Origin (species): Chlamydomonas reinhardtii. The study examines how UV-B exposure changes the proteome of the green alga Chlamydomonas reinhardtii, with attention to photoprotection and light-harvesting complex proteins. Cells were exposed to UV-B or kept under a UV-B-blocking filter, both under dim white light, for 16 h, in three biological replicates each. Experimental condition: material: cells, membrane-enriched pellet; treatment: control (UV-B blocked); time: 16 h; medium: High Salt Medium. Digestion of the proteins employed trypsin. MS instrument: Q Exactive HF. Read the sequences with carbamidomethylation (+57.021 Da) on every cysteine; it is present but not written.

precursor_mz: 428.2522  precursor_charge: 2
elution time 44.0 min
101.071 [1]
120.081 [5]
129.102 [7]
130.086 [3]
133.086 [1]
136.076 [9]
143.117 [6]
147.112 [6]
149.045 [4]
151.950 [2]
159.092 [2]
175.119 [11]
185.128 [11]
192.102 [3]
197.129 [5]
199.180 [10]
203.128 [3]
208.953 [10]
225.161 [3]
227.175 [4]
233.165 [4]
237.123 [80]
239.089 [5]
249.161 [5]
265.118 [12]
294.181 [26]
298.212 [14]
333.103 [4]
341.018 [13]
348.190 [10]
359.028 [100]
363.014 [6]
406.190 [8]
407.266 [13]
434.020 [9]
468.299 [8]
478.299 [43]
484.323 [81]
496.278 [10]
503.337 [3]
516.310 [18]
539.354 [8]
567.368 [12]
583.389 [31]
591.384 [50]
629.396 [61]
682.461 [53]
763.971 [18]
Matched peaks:
m/z 147.112: y1 +K
m/z 294.181: y2 +F
m/z 407.266: y3 +L
m/z 478.299: y4 +A
m/z 591.384: y5 +I
m/z 265.118: b2 +TY
m/z 129.102: y1-H2O
m/z 130.086: y1-NH3
m/z 237.123: a2
m/z 298.212: int IAL
m/z 348.190: int YIA
m/z 120.081: immonium F
m/z 136.076: immonium Y
Ranked matches:
- TYIALFK - 0.99
Modified residues: none
Intensity explained: 34%
Protein match: Large ribosomal subunit protein uL23c (rpl23, Q8HTL3)
Protein positions: 14-20
Order not fixed by the main ion series: T1-Y2